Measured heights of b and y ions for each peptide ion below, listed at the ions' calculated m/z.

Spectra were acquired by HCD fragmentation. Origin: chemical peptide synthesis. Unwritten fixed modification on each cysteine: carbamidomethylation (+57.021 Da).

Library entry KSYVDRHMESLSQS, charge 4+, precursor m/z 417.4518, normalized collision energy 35
106.0499 100 y1
216.1343 9 b2
379.1976 4 b3
382.8502 9 b9^3
411.8609 22 b10^3
443.7301 17 b7^2
509.2504 17 b8^2
573.7717 33 b9^2
593.2930 4 b5
617.2877 78 b10^2
673.8297 16 b11^2

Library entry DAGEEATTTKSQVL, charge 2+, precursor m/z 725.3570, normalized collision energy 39
132.1019 8 y1
187.0713 100 b2
231.1703 12 y2
244.0928 42 b3
359.2289 1 y3
373.1354 16 b4
502.1780 6 b5
573.2151 4 b6
574.3559 11 y5
632.3250 1 y12^2
674.2628 2 b7
675.4036 5 y6
776.4512 3 y7
877.4989 3 y8
948.5360 3 y9
1091.4851 2 b11
1219.5437 2 b12

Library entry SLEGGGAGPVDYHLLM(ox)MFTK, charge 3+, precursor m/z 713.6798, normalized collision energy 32
147.1128 30 y1
201.1234 100 b2
248.1605 25 y2
330.1660 17 b3
395.2289 16 y3
526.2694 8 y4
657.8147 11 y10^2
673.3048 6 y5
755.8752 35 y12^2
784.3860 63 y13^2
786.3889 21 y6
819.9045 14 y14^2
848.4153 16 y15^2
876.9260 17 y16^2
899.4729 20 y7
905.4368 52 y17^2
969.9581 26 y18^2
1036.5319 12 y8
1199.5951 16 y9
1314.6221 11 y10

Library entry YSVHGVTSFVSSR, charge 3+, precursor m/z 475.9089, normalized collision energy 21
175.0951 1 y3^2
175.1190 2 y1
224.6293 15 y4^2
251.1026 2 b2
262.1510 7 y2
272.6294 1 b5^2
298.1635 14 y5^2
322.1635 3 b6^2
341.6796 6 y6^2
349.1830 100 y3
372.6874 6 b7^2
392.2034 5 y7^2
416.2034 6 b8^2
448.2514 88 y4
470.2484 8 y9^2
487.2299 2 b4
489.7376 12 b9^2
538.7778 3 y10^2
539.2719 6 b10^2
544.2514 1 b5
582.7878 1 b11^2
588.3120 5 y11^2
595.3198 26 y5
626.3038 1 b12^2
631.8280 11 y12^2
643.3198 10 b6
682.3519 15 y6
744.3675 9 b7
783.3995 5 y7
831.3995 18 b8
882.4680 1 y8
939.4894 1 y9
978.4680 20 b9
1077.5364 1 b10

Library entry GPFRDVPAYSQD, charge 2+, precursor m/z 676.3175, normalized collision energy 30
134.0448 7 y1
155.0815 1 b2
262.1034 38 y2
336.6768 2 b6^2
349.1354 36 y3
385.2032 8 b7^2
420.7218 11 b8^2
458.2510 4 b4
502.2534 28 b9^2
512.1987 12 y4
545.7695 12 b10^2
573.2780 23 b5
609.7988 2 b11^2
672.3464 87 b6
680.2886 39 y6
769.3992 7 b7
840.4363 81 b8
1003.4996 100 b9
1090.5316 39 b10
1197.5535 2 y10

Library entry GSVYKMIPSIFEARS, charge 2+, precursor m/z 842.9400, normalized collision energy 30
145.0608 1 b2
244.1292 12 b3
262.1510 1 y2
333.1881 8 y3
407.1925 10 b4
453.7376 1 y8^2
462.2307 2 y4
535.2875 5 b5
609.2991 4 y5
639.8474 7 y11^2
666.3279 26 b6
721.3790 3 y12^2
722.3832 3 y6
770.9133 1 y13^2
779.4120 19 b7
790.4187 1 b14^2
809.4152 3 y7
814.4293 1 y14^2
876.4648 1 b8
906.4680 100 y8
1019.5520 27 y9
1076.5809 1 b10
1150.5925 36 y10
1278.6875 11 y11
1441.7509 3 y12

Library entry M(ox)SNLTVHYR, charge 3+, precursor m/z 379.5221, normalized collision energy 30
175.1190 29 y1
235.0747 6 b2
238.1242 57 y3^2
287.6584 30 y4^2
338.1823 90 y2
349.1176 1 b3
394.7243 18 y6^2
451.7458 3 y7^2
475.2412 100 y3
495.2618 1 y8^2
574.3096 55 y4
675.3573 60 y5
788.4413 10 y6

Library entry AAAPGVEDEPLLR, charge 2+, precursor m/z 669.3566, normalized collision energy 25
143.0815 3 b2
175.1190 1 y1
214.1186 4 b3
288.2030 1 y2
311.1714 1 b4
368.1928 1 b5
467.2613 3 b6
485.7638 1 y8^2
498.3398 2 y4
514.2745 1 y9^2
562.8010 100 y10^2
596.3038 1 b7
598.3195 20 y11^2
627.3824 2 y5
633.8381 1 y12^2
711.3308 1 b8
742.4094 3 y6
840.3734 1 b9
871.4520 7 y7
970.5204 1 y8
1027.5419 3 y9
1124.5946 8 y10
1163.5942 1 b12
1195.6317 1 y11

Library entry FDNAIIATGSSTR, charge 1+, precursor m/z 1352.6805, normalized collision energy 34
175.1190 24 y1
263.1026 3 b2
276.1666 7 y2
363.1987 4 y3
377.1456 17 b3
448.1827 51 b4
450.2307 3 y4
507.2521 10 y5
561.2667 23 b5
608.2998 7 y6
674.3508 6 b6
679.3369 8 y7
745.3879 3 b7
792.4210 6 y8
905.5051 4 y9
976.5422 5 y10
1090.5851 100 y11

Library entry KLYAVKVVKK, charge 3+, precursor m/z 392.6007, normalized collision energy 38
147.1128 68 y1
237.1759 2 y4^2
242.1863 9 b2
275.2078 100 y2
301.2234 5 y5^2
350.7576 4 y6^2
374.2762 61 y3
386.2762 8 y7^2
405.2496 16 b3
467.8078 8 y8^2
473.3446 59 y4
476.2867 28 b4
524.3499 1 y9^2
575.3552 17 b5
601.4396 32 y5
700.5080 14 y6
703.4501 2 b6
771.5451 20 y7
802.5186 2 b7
934.6084 5 y8